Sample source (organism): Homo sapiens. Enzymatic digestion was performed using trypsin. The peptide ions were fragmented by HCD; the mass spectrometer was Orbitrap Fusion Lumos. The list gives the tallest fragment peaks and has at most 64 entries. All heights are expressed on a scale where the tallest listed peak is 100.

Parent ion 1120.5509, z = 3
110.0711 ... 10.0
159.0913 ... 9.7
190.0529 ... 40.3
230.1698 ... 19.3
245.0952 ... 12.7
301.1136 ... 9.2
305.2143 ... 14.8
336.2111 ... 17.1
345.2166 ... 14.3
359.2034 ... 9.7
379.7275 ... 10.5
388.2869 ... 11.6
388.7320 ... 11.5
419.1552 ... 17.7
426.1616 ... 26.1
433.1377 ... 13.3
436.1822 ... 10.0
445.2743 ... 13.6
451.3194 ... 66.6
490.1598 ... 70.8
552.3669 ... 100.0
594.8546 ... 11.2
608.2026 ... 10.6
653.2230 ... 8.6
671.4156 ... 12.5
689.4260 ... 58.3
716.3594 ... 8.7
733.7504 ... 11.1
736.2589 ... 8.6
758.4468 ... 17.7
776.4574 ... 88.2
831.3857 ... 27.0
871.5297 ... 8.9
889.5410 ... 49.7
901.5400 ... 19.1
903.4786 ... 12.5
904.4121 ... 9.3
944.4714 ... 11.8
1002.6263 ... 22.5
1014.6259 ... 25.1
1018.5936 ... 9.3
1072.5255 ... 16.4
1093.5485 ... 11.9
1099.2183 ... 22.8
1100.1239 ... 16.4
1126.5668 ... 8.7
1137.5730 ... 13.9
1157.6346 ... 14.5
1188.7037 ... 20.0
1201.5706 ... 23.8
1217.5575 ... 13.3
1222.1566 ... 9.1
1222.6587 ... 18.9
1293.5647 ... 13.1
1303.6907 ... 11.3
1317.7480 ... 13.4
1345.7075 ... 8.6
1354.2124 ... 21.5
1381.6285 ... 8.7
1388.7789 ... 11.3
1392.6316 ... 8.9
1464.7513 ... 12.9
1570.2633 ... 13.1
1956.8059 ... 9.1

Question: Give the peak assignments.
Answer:
Imm-H	110.0711
Imm-W	159.0913
b1	190.0529
int(ENG)	301.1136
intact tag	305.2143
y3-H2O++	336.2111
y3++	345.2166
y4-H2O++	379.7275
y4++	388.7320
b4-CH4SO	426.1616
b3	433.1377
int(NGYT)	436.1822
y5++	445.2743
y1	451.3194
b4	490.1598
y2	552.3669
y7++	594.8546
b5	653.2230
y3-H2O	671.4156
y3	689.4260
b6-H2O	736.2589
y4-H2O	758.4468
y4	776.4574
y5-H2O	871.5297
y5	889.5410
y6	1002.6263
y12++	1018.5936
prec-CH4SO+++	1099.2183
y13++	1100.1239
y14++	1157.6346
y7	1188.7037
y15++	1222.1566
y15++ isotope	1222.6587
y16++	1303.6907
y8	1317.7480
y17-NH3++	1345.7075
y17++	1354.2124
y9	1388.7789

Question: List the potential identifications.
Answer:
  (ac)-M(ox)ENGYTYEDYK(tmtpro)NTAEWLLSHTK(tmtpro)	99%

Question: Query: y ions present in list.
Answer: y1, y2, y3, y4, y5, y6, y7, y8, y9, y12, y13, y14, y15, y16 and y17.

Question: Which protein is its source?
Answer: Purine nucleoside phosphorylase (PNP, P00491), residues 1 to 22.

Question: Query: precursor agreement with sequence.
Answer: Theoretical m/z 1120.5510; mass error -0.1 ppm.